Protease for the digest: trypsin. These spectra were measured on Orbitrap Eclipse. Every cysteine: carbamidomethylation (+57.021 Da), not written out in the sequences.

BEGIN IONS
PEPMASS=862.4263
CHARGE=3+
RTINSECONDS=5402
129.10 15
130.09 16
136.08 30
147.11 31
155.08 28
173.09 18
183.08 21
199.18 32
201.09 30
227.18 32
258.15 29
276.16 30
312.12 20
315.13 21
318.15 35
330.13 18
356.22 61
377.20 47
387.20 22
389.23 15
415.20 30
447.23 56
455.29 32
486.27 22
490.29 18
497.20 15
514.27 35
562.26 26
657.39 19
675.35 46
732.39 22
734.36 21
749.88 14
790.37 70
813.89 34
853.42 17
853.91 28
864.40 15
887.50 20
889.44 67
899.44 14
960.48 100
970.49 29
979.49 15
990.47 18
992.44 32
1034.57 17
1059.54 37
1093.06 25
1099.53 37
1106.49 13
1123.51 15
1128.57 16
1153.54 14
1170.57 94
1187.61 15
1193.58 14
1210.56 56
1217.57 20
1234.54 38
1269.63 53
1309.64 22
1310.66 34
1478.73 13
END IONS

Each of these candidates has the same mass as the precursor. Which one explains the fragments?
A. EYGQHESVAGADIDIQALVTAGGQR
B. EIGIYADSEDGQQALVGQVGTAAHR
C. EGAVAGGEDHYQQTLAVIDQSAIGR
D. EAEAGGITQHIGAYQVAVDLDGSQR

EAEAGGITQHIGAYQVAVDLDGSQR, listed as D. b and y ion matches: 0 for A, 0 for B, 0 for C and 14 for D.

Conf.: very high, 99%
Annotation: y4 (447.23) | y5 (562.26) | y6 (675.35) | y7 (790.37) | y8 (889.44) | y9 (960.48) | y10 (1059.54) | y11 (1187.61) | y14 (1478.73) | y18 2+ (979.49) | y21 2+ (1093.06) | y22 2+ (1128.57) | b2 (201.09) | b3 (330.13) | y18-H2O 2+ (970.49) | b2-H2O (183.08) | b3-H2O (312.12) | b6-H2O (497.20) | a2 (173.09) | int. EAGG (315.13) | imm(Y) (136.08)
Probable second peptide in the scan: LLEVVAESDEHLLEK/2 at m/z 862.46, with y1 (147.11) | b2 (227.18) | y2 (276.16) | b3 (356.22) | b4 (455.29) | y9 (1099.53) | y10 (1170.57) | y11 (1269.63)